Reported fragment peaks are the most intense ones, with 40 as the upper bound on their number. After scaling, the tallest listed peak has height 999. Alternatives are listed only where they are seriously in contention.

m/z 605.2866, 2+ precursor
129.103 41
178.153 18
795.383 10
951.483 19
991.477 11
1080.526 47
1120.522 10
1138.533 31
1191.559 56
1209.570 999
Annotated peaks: 795.383 is y6, 951.483 is y7 +R, 1080.526 is y8 +E, 991.477 is b7, 1120.522 is b8 +E, 1209.570 is prec
Top candidate: EERSWFREA
Confidence in the match: 90%
Also possible: none
Calculated mass: 1208.5574 Da
Mass error: +1.0 ppm
Matched intensity: 88%
Bond coverage: 5 of 8
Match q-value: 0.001
Measured neutral mass: 1208.559 Da
Order taken from the database: S4-R7

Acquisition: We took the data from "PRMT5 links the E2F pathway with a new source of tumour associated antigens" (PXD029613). Taxon: Homo sapiens. Sample details: strain: HCT116; material: colon cancer cells. Take into account that no protease digestion was applied to these peptides. Recorded on Orbitrap Fusion Lumos.